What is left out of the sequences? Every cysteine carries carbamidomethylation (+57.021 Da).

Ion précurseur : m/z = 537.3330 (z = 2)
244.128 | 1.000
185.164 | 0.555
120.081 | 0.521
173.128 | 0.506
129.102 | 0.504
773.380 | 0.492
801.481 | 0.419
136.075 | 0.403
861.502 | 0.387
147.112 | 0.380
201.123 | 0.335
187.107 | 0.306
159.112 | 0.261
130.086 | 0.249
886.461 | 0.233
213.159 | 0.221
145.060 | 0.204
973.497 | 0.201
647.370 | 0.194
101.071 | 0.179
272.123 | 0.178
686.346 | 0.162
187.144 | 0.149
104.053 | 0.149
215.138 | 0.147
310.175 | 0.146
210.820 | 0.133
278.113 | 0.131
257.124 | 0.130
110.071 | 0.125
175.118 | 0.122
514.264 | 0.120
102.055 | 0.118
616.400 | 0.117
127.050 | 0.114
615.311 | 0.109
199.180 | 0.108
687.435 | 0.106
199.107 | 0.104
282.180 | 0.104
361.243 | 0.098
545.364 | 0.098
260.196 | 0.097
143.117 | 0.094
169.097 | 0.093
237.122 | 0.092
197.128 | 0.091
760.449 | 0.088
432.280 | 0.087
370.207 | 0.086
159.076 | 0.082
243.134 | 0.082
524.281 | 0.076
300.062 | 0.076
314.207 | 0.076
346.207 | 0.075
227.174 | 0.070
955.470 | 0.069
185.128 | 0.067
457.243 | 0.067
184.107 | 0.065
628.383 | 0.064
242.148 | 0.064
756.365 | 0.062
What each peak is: 101.071 imm. Q, 129.102 y1-H2O+, 130.086 y1-NH3+, 147.112 y1+, 185.164 a2+, 213.159 b2+, 314.207 b3+, 346.207 y3+, 647.370 y6+, 760.449 y7+, 861.502 y8+
Plausible peptides:
1) LVTLSTLAQK, probability 0.99
Modified residues: none | Mass error: +2.1 ppm | Cleavages seen: 5 of 9 | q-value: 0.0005 | Source protein: Oxysterol-binding protein-related protein 1-like (LOC116293282, A0A6P8HNG0) | Residues: 31-40 | Order taken from the database: L1-V2, S5-L7, A8-Q9

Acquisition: The analysed material came from Actinia fragacea. Sample conditions: material: nematocysts; extract: SDT buffer protein extract, trypsin digest. Protein cleavage by trypsin. Instrument of acquisition: Q Exactive HF.